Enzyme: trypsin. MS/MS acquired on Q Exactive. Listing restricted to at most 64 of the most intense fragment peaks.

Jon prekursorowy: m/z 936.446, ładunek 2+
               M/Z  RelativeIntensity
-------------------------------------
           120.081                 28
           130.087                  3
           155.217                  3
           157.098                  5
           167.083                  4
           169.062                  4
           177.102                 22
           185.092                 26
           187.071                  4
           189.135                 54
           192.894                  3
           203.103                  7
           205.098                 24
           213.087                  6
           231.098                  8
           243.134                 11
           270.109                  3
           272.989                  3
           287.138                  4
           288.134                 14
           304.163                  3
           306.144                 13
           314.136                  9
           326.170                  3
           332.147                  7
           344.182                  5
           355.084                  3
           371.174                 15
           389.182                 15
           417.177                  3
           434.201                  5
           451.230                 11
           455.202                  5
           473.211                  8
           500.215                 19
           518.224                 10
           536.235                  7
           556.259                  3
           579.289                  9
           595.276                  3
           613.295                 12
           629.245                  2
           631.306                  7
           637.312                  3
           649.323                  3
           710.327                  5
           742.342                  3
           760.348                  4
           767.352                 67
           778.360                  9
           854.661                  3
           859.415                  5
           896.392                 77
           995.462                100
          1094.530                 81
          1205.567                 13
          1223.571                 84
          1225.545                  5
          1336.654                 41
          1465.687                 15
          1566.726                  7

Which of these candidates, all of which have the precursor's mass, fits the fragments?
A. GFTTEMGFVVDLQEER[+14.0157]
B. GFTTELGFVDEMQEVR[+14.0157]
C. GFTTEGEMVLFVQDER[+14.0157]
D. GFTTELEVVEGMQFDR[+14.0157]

Answer D: GFTTELEVVEGMQFDR[+14.0157]. Number of matched b and y ions: 7 for A, 9 for B, 7 for C and 17 for D.

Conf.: 0.85
Also possible: GFTTELEVVEGMQFD[+14.0157]R [0.05]
Interpreted peaks for the leading candidate: [(120.08, "immonium F"), (169.06, "EG-H2O internal"), (177.10, "a2"), (185.09, "TT-H2O internal"), (187.07, "EG internal"), (189.14, "y1"), (203.10, "TT internal"), (205.10, "b2"), (213.09, "TE-H2O internal"), (231.10, "TE internal"), (243.13, "EL internal"), (287.14, "y2-NH3"), (288.13, "b3-H2O"), (304.16, "y2"), (306.14, "b3"), (314.14, "TTE-H2O internal"), (326.17, "TEL-H2O internal"), (332.15, "TTE internal"), (344.18, "TEL internal"), (389.18, "b4-H2O"), (417.18, "VEGM internal"), (434.20, "y3-NH3"), (451.23, "y3"), (518.22, "b5-H2O"), (536.24, "b5"), (579.29, "y4"), (631.31, "b6-H2O"), (649.32, "b6"), (710.33, "y5"), (760.35, "b7-H2O"), (767.35, "y6"), (778.36, "b7"), (859.42, "b8-H2O"), (896.39, "y7"), (995.46, "y8"), (1094.53, "y9"), (1205.57, "y10-H2O"), (1223.57, "y10"), (1336.65, "y11"), (1465.69, "y12")]